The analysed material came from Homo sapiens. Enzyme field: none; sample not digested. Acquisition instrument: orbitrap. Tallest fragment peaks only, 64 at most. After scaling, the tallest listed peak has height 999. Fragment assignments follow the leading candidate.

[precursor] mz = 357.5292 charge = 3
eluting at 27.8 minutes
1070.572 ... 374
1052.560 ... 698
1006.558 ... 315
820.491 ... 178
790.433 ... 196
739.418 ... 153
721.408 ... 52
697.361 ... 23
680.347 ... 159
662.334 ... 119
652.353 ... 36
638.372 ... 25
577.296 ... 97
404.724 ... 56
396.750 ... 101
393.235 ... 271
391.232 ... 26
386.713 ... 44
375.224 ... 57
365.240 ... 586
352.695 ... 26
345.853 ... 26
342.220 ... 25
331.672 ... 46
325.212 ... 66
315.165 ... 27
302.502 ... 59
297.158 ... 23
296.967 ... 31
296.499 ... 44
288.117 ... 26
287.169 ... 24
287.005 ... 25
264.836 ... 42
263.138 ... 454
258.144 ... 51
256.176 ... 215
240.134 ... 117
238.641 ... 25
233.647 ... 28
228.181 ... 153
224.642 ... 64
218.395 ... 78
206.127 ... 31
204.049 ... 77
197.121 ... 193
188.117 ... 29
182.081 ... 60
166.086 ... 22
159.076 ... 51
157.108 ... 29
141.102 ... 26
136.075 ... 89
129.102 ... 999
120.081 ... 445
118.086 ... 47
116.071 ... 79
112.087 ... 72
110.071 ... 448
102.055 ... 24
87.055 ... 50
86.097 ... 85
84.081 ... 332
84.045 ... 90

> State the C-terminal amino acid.
Phenylalanine, i.e. F.

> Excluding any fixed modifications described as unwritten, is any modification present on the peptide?
No, none.

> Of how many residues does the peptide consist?
Number of residues: 9.

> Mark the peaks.
166.086: y1
263.138: y2
391.232: y3
577.296: y5
256.176: b2
393.235: b3
197.121: b3++
680.347: b6
404.724: b7++
120.081: b2-NH3++
375.224: b3-H2O
188.117: b3-H2O++
238.641: b4-H2O++
662.334: b6-H2O
331.672: b6-H2O++
790.433: b7-H2O
228.181: a2
365.240: a3
652.353: a6
1070.572: precursor
159.076: internal TG
240.134: internal EK-H2O
258.144: internal EK
288.117: internal TGE
315.165: internal GEK
84.045: E-H2O immonium
84.081: K-NH3 immonium
102.055: E immonium
110.071: H immonium
112.087: R-NH3 immonium

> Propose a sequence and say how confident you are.
RVHTGEKPF
Est. probability: 99%

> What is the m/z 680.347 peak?
That peak, m/z 680.347, is b6: the first 6 residues (RVHTGE), charge 1+.

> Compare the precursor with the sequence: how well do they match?
Against the calculated m/z of 357.5296, the error is -1.0 ppm.

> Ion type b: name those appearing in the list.
b2, b3, b6 and b7.

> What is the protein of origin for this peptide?
Zinc finger protein 112 (ZNF112, Q9UJU3), residues 629 to 637; the same sequence is also encoded elsewhere (other genes: 30).